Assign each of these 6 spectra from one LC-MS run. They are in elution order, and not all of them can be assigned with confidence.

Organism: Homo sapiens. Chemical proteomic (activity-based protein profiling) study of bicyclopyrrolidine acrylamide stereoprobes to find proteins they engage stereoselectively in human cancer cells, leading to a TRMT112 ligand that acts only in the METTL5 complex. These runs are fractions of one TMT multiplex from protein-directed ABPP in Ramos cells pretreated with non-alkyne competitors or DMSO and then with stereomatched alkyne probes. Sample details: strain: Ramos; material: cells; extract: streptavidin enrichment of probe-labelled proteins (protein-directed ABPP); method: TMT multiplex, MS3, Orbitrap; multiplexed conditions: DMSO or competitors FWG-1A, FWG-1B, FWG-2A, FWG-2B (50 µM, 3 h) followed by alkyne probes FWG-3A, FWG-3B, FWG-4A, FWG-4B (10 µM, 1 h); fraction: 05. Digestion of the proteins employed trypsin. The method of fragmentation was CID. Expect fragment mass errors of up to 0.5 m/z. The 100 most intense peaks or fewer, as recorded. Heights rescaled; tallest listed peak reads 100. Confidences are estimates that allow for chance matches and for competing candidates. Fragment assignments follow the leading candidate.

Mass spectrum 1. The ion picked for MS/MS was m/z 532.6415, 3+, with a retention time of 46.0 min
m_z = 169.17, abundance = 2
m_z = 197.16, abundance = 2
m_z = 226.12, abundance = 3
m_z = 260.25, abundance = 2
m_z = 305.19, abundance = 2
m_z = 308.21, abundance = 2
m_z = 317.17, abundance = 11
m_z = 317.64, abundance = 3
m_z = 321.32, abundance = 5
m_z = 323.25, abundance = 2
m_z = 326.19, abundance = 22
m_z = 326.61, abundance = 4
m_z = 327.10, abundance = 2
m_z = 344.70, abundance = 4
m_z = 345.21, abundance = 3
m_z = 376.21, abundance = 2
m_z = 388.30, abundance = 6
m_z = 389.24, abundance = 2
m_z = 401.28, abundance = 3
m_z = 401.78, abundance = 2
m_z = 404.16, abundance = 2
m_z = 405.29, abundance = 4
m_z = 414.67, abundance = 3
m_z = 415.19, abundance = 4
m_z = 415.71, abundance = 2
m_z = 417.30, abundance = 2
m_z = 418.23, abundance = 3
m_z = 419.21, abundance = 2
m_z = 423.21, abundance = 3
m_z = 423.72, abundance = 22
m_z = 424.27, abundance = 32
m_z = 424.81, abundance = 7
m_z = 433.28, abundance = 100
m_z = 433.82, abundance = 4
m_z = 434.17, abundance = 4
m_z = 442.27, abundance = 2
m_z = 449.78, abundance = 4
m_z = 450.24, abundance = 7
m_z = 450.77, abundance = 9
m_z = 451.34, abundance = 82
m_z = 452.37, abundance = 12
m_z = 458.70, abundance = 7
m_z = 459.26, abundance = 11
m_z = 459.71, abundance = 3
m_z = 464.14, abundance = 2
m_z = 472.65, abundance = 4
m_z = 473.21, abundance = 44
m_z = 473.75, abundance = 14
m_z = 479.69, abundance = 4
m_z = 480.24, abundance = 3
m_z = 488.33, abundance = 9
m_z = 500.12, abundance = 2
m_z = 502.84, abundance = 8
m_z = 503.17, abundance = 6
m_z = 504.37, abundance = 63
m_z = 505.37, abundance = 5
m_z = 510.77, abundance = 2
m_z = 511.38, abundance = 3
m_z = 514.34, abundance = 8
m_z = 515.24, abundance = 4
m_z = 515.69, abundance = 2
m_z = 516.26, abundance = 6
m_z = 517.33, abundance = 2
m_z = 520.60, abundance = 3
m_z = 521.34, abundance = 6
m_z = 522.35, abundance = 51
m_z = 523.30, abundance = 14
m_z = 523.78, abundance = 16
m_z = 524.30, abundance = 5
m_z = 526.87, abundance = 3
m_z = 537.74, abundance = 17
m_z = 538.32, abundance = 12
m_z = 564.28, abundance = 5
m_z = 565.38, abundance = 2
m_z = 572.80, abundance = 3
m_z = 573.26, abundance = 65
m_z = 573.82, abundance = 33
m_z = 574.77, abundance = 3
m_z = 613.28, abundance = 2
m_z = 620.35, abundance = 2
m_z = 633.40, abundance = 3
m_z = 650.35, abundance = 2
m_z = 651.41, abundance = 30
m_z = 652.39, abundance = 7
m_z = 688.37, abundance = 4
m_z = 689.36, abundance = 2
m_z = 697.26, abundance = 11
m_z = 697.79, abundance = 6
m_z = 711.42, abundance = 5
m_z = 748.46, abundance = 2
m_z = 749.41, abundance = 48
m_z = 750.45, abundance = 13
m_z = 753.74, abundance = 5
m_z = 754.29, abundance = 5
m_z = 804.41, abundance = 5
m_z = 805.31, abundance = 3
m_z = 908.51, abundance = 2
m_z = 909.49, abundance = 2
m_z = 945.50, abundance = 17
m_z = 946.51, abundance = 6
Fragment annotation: 451.34 y1, 522.35 y2, 651.41 y3, 326.19 y3++, 418.23 b1, 620.35 b3, 749.41 b4, 423.72 b5++, 945.50 b6, 473.21 b6++, 573.26 b8++, 433.28 y1-H2O, 504.37 y2-H2O, 633.40 y3-H2O, 488.33 b2-NH3 or y6++, 452.37 y1 M+1, 523.30 y2 M+1, 652.39 y3 M+1, 946.51 b6 M+1
Potential peptides:
1. [TMTpro]-LSDEPVEAK[TMTpro] (0.98)
Molecular formula: C58[13C]14H120N12[15N]4O23
Cleavages seen: 7 of 8
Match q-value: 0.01
Protein: Ribonuclease H2 subunit B (RNASEH2B, Q5TBB1)
Species: Homo sapiens
Observed mass: 1594.903 Da

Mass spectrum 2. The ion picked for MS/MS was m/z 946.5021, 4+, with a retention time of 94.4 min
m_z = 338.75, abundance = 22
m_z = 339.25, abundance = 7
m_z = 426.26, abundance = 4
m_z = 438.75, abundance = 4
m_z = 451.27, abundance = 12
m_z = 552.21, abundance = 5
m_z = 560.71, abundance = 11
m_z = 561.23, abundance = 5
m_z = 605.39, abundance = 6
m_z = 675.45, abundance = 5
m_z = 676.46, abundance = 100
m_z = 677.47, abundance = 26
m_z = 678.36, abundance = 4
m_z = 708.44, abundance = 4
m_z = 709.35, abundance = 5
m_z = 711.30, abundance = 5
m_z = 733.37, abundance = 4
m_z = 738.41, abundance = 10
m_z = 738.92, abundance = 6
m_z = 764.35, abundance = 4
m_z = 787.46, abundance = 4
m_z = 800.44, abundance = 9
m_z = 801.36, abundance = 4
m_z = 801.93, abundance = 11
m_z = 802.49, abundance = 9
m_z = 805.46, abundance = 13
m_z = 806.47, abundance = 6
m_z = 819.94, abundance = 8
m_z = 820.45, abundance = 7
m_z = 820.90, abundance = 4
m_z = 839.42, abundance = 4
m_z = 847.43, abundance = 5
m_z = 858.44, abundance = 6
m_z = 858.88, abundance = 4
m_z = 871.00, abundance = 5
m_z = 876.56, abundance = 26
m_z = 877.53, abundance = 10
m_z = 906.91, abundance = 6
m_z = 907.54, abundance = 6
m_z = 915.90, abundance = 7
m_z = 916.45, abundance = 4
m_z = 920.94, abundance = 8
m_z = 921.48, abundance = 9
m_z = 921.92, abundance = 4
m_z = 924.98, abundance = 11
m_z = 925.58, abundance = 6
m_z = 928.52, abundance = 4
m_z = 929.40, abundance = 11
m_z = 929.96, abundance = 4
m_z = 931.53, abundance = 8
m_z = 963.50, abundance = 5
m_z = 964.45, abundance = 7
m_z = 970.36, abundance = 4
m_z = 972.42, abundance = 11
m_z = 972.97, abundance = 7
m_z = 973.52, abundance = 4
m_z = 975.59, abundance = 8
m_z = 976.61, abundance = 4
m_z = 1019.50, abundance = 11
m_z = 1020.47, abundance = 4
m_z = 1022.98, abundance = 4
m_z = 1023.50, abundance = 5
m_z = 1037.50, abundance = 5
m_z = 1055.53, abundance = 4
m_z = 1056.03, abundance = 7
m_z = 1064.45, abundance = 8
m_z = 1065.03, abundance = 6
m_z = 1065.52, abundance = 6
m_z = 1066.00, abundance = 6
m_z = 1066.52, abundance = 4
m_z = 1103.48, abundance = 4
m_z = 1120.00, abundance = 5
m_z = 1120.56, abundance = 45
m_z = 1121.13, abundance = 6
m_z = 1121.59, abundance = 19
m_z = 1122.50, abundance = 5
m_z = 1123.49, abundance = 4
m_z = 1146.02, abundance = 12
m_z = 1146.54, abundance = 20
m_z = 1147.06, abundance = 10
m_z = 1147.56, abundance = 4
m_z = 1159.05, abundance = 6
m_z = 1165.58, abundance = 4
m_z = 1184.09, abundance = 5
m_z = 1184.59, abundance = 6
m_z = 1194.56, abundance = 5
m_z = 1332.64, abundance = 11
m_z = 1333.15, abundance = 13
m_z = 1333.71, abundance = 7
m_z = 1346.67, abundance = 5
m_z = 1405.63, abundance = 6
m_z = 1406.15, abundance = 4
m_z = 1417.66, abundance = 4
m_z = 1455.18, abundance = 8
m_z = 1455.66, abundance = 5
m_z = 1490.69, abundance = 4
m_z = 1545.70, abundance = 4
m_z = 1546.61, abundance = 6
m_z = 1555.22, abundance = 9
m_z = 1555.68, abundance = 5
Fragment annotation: 451.27 y1, 921.48 y5, 1333.15 y22++, 676.46 b3, 338.75 b3++, 876.56 b5, 675.45 y3-H2O, 975.59 b15++ or y6-NH3, 677.47 b3 M+1, 877.53 b5 M+1
Potential peptides:
1. [TMTpro]-QSRISEISMEVAEQGRGTTMTPPADLIEK[TMTpro] (0.85)
Molecular formula: C148[13C]14H274N40[15N]4O54S2
Cleavages seen: 5 of 28
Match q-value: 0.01
Protein: Laminin subunit alpha-2 (LAMA2, P24043)
Species: Homo sapiens
Observed mass: 3781.979 Da

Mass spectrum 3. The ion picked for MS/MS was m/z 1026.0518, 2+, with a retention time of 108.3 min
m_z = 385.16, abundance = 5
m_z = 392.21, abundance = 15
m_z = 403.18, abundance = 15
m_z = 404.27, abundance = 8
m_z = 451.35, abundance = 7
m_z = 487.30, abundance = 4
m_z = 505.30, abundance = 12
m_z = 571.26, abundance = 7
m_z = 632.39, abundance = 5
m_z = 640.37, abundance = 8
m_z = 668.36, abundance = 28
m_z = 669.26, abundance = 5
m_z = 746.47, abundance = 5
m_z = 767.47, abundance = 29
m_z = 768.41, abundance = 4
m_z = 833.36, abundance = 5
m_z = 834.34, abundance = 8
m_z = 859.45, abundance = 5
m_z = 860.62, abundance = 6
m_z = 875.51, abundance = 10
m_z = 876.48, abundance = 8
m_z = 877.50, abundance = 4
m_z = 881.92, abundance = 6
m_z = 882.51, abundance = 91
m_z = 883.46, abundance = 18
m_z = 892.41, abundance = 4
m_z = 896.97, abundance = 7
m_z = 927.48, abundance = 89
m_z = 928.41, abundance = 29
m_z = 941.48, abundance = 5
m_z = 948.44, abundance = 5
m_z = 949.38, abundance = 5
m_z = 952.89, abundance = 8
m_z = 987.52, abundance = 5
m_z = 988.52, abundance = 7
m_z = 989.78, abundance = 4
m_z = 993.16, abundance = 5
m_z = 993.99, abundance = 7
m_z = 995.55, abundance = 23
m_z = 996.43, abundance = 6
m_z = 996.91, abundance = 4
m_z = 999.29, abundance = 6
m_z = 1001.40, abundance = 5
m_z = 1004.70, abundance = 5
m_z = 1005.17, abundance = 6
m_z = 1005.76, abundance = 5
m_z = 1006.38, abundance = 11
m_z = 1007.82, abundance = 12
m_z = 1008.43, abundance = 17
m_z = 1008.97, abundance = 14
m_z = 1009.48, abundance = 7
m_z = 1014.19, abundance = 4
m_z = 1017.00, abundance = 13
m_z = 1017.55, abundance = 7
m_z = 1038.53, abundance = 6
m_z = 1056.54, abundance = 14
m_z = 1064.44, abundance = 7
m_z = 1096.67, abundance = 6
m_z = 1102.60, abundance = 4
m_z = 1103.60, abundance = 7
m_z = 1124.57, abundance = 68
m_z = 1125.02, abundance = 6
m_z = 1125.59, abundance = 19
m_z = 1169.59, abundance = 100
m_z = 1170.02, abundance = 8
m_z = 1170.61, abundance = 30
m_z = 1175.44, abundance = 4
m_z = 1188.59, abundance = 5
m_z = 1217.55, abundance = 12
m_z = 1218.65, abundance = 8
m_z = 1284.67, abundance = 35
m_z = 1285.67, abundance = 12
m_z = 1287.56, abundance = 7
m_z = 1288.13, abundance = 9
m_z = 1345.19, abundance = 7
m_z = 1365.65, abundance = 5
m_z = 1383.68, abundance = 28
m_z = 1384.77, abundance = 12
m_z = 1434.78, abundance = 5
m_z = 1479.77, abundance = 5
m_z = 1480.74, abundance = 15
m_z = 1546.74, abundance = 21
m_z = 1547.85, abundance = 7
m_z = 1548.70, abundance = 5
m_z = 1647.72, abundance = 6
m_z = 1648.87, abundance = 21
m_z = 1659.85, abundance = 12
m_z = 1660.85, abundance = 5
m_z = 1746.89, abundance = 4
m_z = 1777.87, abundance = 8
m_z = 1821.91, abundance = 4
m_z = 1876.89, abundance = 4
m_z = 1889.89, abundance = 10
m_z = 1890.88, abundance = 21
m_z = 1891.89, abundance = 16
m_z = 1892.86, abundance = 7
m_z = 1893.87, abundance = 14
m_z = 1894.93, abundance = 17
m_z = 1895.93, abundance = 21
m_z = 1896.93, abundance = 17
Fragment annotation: no assignments
Potential peptides: unassigned
Observed mass: 2050.089 Da

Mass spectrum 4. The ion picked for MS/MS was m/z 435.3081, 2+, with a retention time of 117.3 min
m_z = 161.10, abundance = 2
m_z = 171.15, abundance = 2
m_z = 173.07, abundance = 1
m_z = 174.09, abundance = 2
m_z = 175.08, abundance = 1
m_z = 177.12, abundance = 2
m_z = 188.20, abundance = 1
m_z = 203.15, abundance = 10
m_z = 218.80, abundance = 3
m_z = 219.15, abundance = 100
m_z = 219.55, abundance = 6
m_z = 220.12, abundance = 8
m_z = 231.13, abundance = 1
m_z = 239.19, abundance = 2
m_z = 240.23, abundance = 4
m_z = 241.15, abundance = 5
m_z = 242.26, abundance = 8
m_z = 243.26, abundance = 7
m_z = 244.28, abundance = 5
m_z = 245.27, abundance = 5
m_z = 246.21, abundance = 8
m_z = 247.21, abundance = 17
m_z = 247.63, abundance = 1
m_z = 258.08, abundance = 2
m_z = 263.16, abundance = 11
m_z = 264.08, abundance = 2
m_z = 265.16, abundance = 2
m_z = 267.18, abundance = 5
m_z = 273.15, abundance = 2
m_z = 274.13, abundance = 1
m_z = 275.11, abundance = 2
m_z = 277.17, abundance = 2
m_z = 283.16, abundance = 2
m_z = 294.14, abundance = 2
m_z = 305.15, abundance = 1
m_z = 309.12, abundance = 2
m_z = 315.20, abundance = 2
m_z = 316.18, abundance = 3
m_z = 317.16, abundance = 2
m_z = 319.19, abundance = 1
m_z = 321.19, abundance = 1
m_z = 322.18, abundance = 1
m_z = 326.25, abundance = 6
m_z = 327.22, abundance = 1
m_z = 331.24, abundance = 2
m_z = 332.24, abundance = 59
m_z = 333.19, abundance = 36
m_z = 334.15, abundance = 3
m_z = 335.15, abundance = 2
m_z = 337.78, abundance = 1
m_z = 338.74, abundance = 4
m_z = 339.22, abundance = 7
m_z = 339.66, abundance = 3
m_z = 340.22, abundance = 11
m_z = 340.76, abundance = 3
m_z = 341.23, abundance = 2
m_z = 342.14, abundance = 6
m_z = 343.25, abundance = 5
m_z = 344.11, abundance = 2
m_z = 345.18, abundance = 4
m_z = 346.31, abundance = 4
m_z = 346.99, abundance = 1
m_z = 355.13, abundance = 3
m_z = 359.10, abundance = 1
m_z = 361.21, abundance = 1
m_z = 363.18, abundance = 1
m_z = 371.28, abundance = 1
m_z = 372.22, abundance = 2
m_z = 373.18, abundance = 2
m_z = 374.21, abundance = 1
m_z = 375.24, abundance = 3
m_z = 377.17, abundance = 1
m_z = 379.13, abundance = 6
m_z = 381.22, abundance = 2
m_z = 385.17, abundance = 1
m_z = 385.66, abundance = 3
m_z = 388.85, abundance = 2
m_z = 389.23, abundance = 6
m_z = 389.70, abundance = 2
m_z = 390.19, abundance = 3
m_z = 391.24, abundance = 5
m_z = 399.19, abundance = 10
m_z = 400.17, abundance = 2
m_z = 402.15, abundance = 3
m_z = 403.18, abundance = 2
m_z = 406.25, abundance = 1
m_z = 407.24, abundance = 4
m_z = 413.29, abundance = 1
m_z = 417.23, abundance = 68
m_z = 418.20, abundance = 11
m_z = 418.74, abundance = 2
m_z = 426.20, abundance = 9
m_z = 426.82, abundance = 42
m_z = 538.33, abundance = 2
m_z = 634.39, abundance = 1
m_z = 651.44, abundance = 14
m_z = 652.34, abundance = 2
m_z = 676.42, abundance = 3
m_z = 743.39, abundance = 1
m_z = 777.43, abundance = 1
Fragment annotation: no assignments
Potential peptides: unassigned
Observed mass: 868.602 Da

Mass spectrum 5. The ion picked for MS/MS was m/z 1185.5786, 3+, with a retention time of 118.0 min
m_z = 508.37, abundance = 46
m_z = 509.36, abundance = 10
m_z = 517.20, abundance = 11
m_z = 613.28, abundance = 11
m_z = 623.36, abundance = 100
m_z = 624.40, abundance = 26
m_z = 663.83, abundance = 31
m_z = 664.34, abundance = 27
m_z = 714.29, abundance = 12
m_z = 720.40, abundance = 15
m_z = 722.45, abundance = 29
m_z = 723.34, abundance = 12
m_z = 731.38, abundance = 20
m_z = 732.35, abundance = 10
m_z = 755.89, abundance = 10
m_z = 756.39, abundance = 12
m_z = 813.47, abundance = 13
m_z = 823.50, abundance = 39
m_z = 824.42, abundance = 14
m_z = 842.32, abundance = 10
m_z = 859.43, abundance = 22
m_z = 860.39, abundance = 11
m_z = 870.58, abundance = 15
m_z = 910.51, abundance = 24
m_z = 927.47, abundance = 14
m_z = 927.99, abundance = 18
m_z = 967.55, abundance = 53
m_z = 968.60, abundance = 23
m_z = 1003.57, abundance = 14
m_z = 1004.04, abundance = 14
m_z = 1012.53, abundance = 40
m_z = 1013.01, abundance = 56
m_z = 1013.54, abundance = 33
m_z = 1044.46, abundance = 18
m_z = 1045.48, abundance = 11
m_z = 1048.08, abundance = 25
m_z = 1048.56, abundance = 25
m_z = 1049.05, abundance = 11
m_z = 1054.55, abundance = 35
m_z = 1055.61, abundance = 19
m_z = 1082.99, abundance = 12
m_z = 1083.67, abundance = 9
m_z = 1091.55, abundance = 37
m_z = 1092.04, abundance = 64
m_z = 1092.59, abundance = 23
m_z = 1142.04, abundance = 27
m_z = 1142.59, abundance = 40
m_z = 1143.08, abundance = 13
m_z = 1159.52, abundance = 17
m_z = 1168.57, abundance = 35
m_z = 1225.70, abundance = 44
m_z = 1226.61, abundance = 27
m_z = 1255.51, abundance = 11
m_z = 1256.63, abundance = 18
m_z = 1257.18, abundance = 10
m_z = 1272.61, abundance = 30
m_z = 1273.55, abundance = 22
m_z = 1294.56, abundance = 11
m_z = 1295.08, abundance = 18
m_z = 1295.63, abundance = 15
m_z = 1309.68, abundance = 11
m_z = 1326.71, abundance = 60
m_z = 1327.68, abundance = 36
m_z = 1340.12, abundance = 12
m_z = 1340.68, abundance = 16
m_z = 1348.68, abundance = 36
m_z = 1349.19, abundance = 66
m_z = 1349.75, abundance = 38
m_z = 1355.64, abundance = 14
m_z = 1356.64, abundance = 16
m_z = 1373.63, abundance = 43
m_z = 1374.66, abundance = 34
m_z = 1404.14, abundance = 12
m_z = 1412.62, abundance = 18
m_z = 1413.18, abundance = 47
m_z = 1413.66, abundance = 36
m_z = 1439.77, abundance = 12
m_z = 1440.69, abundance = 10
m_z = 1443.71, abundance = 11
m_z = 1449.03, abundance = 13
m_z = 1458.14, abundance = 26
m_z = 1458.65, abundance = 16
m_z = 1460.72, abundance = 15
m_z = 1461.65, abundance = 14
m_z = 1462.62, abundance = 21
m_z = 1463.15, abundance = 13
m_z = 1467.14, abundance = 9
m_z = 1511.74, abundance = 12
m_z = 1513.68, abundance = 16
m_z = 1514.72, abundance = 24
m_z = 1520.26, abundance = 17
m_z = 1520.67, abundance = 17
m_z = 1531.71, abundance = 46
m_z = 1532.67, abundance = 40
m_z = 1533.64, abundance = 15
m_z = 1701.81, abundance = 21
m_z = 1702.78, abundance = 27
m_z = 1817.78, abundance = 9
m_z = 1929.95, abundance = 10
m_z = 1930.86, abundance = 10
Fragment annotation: no assignments
Potential peptides: no confident match
Observed mass: 3553.714 Da

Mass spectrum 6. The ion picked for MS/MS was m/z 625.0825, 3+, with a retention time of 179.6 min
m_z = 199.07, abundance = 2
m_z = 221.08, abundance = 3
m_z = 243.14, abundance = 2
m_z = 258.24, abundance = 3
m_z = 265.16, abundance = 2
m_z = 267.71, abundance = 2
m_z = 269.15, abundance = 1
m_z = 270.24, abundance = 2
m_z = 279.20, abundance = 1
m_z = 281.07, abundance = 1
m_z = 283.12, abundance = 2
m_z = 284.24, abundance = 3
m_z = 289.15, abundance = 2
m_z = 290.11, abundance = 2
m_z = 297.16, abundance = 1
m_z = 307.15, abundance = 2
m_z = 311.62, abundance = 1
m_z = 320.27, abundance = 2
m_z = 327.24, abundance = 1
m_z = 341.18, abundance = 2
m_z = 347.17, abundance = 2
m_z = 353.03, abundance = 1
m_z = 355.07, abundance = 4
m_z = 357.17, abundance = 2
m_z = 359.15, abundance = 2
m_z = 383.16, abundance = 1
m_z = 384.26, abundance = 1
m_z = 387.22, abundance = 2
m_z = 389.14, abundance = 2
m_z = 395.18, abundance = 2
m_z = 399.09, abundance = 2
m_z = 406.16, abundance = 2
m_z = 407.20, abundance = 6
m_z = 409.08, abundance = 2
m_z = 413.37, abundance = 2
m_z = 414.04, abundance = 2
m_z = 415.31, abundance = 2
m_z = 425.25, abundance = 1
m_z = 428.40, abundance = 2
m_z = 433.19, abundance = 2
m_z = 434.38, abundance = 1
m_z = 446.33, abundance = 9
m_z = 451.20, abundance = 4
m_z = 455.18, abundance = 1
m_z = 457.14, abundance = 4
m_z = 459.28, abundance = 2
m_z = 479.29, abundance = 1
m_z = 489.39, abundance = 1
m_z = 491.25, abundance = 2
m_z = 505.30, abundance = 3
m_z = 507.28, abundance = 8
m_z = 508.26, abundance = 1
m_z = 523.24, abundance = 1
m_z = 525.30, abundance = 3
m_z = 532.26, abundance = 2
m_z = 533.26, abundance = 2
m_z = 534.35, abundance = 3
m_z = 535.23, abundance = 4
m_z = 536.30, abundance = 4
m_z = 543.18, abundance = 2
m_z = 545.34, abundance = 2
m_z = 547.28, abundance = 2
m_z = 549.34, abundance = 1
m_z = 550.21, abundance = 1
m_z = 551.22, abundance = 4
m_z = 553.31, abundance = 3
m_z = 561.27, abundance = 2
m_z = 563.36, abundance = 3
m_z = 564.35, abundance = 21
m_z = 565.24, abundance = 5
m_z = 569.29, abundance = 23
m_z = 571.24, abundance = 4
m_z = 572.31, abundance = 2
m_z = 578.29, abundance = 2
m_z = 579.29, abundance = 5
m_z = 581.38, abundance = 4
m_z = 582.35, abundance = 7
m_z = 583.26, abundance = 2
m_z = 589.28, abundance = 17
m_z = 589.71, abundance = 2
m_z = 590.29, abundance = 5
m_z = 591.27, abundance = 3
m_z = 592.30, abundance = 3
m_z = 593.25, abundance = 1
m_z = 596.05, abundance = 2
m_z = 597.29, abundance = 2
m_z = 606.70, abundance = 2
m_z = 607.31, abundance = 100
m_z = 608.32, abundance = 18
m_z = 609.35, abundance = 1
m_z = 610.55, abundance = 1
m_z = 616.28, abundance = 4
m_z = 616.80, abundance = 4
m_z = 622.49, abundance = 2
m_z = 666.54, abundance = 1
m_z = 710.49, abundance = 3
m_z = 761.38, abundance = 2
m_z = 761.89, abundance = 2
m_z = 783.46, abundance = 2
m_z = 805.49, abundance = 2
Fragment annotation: no assignments
Potential peptides: unknown
Observed mass: 1872.226 Da